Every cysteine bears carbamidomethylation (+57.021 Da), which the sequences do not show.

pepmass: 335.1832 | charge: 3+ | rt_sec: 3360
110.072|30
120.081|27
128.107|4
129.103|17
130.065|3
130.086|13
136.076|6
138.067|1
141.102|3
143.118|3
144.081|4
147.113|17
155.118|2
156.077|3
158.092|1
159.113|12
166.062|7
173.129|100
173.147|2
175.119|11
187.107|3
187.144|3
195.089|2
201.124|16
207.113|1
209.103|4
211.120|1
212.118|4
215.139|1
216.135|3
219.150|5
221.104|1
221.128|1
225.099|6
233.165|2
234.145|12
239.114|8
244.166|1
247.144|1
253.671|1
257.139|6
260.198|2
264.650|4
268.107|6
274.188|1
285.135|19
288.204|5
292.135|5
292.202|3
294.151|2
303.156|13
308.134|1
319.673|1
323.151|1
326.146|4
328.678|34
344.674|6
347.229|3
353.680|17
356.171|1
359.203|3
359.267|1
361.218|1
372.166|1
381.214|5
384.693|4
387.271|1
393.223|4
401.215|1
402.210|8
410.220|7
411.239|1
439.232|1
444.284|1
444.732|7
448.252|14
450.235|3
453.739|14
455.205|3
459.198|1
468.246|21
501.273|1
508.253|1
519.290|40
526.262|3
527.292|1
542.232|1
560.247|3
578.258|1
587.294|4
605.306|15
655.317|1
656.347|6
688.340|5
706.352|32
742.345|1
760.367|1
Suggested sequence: SLFHASSVR (99%)
Modified residues: none; Cleavages seen: 7 of 8; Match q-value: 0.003; Neutral mass: 1002.528 Da
Labelled peaks:
mz,ion
110.072,Imm-H
120.081,Imm-F
158.092,y(1)-NH3
159.113,internal SV-CO
173.129,a(2)
175.119,y(1)
187.107,internal SV
201.124,b(2)
209.103,internal HA
257.139,internal FH-CO
274.188,y(2)
285.135,internal FH
319.673,y(6)-H2O++
328.678,y(6)++
356.171,internal FHA
361.218,y(3)
402.210,y(7)++
448.252,y(4)
519.290,y(5)
656.347,y(6)

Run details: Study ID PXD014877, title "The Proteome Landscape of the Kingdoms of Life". The sample: organism: Gallus gallus; fraction: high-pH fraction 7. enzyme=trypsin. MS/MS on Q Exactive, fragmentation by HCD.